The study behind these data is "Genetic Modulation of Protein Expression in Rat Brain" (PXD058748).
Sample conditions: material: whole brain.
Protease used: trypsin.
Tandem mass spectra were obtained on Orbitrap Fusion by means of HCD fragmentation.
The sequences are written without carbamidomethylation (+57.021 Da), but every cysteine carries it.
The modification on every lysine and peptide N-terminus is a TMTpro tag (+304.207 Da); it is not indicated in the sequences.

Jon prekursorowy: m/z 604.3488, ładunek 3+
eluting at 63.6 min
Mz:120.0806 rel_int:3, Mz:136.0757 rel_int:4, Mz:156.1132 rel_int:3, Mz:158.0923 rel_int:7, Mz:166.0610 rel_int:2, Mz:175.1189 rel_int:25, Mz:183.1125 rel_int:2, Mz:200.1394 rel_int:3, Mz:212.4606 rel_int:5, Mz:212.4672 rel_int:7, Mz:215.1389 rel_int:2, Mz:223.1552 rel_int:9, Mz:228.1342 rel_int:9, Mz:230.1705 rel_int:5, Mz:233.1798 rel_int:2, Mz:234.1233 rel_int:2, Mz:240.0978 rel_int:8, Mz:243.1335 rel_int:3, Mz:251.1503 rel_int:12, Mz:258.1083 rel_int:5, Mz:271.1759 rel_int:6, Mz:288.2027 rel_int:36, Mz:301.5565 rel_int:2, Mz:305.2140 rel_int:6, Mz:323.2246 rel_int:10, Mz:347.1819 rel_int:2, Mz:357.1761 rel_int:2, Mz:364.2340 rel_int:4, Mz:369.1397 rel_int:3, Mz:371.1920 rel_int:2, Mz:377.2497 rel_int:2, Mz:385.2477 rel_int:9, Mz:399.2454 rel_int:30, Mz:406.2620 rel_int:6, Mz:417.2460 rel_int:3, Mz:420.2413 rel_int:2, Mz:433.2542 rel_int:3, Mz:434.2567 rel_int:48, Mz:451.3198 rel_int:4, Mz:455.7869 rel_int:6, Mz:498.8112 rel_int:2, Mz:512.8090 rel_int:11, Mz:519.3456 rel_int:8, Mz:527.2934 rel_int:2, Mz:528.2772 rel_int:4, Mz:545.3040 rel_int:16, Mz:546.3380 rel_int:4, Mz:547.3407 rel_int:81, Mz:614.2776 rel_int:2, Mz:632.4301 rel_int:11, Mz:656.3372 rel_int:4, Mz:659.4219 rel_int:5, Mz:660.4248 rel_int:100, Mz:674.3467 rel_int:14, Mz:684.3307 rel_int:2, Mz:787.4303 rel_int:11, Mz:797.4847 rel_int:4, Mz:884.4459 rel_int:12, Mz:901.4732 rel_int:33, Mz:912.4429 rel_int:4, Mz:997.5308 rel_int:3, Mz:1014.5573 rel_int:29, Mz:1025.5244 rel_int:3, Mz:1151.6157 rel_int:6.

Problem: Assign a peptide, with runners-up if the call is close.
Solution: ELLHLNIEQEIR
Confidence: very strong, 99%

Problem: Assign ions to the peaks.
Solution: 660.4248 -> b3, 547.3407 -> b2, 434.2567 -> b1, 288.2027 -> y2, 901.4732 -> y7, 399.2454 -> b4++, 1014.5573 -> y8, 175.1189 -> y1, 545.3040 -> y4, 674.3467 -> y5, 884.4459 -> y7-NH3, 251.1503 -> internal-LH, 632.4301 -> a3, 787.4303 -> y6, 512.8090 -> b6++, 223.1552 -> internal-LH-CO, 228.1342 -> internal-LN, 519.3456 -> a2, 240.0978 -> internal-EQ-H2O, 158.0923 -> y1-NH3, 1151.6157 -> y9, 271.1759 -> y2-NH3, 455.7869 -> b5++, 305.2140 -> whole tag, 406.2620 -> a1, 258.1083 -> internal-EQ, 797.4847 -> b4, 528.2772 -> y4-NH3, 364.2340 -> internal-LLH, 656.3372 -> y5-H2O, 997.5308 -> y8-NH3, 200.1394 -> internal-LN-CO, 417.2460 -> y3, 243.1335 -> internal-IE, 527.2934 -> y4-H2O, 371.1920 -> internal-IEQ, 215.1389 -> internal-IE-CO, 357.1761 -> internal-NIE

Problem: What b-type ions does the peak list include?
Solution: b1, b2, b3, b4, b5 and b6.

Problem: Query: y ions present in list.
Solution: y1, y2, y3, y4, y5, y6, y7, y8 and y9.

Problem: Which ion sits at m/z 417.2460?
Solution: It is y3 at m/z 417.2460: the last 3 residues (EIR), charge 1+.